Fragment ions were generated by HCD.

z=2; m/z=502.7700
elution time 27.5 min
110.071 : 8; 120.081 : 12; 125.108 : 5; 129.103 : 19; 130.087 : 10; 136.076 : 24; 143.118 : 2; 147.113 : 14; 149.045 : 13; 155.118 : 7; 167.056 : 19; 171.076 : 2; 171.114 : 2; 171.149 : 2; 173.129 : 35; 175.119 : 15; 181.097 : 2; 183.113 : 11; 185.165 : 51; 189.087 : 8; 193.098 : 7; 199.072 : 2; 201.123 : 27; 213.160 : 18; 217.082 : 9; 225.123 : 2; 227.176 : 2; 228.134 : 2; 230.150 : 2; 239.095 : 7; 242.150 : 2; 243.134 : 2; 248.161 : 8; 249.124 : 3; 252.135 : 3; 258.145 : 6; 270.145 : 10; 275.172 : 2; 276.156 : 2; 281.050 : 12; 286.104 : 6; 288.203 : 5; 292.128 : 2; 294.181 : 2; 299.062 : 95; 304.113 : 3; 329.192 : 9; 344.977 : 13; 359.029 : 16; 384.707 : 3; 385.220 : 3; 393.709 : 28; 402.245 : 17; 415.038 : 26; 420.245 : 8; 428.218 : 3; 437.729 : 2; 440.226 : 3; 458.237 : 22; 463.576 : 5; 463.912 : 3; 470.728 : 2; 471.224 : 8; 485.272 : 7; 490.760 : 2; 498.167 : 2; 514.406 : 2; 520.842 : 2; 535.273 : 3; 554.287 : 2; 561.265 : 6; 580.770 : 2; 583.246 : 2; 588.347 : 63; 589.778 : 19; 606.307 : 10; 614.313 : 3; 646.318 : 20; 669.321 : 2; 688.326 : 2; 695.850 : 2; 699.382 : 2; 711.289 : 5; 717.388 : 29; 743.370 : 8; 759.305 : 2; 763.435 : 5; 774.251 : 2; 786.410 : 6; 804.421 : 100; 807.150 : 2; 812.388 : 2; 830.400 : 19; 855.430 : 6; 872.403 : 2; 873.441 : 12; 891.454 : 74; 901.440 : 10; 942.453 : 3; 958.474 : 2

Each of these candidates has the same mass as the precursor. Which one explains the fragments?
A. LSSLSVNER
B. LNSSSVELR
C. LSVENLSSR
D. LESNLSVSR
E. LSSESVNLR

Option E. Matches among the b and y ions: 5 for A, 4 for B, 4 for C, 3 for D and 8 for E.

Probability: 90%
Peaks accounted for: 173.129 = a2 | 175.119 = y1 | 183.113 = b2-H2O | 201.123 = b2 | 270.145 = b3-H2O | 286.104 = internal SSE-H2O | 288.203 = y2 | 304.113 = internal SSE | 385.220 = y3-NH3 | 393.709 = y7-H2O 2+ | 402.245 = y3 | 588.347 = y5 | 699.382 = y6-H2O | 717.388 = y6 | 786.410 = y7-H2O | 804.421 = y7 | 873.441 = y8-H2O | 891.454 = y8